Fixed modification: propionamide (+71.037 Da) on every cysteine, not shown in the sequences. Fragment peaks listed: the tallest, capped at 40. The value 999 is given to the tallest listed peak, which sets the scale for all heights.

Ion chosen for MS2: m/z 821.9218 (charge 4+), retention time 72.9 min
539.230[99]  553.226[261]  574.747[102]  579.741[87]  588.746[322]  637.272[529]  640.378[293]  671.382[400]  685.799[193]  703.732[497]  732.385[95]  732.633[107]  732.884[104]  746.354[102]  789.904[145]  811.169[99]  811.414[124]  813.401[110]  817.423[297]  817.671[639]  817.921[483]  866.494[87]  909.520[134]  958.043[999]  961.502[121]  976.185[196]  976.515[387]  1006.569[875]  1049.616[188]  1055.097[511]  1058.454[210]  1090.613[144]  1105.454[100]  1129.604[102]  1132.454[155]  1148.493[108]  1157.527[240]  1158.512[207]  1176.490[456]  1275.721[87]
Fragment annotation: y6 640.38, y10 1049.62, y12 +PE 1275.72, y17++ 909.52, y18++ +P 958.04, y19++ +P 1006.57, y19+++ 671.38, y20++ +P 1055.10, y20+++ 703.73, y21++ +A 1090.61, b12 1105.45, b13 +A 1176.49, a13 1148.49, precursor-H2O++++ 817.42, precursor-NH3++++ 817.67, precursor-NH3++++ isotope 817.92
Plausible peptides:
1) ESAAPAAAPTAEAPPPSVVTRPEPQALPSPAIR with a calcium ion in place of two protons (+37.947 Da) (unlocalised), probability 40%
Neutral mass: 3283.658 Da

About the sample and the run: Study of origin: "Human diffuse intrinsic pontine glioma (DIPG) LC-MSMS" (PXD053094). Biological source: Homo sapiens. Sample conditions: material: anti-Flag immunoprecipitate from whole-cell lysate; extract: Flag affinity pull-down, SDS-PAGE gel bands. Proteolysis: trypsin. Peptides were fragmented with HCD and the spectra were recorded on Q Exactive HF.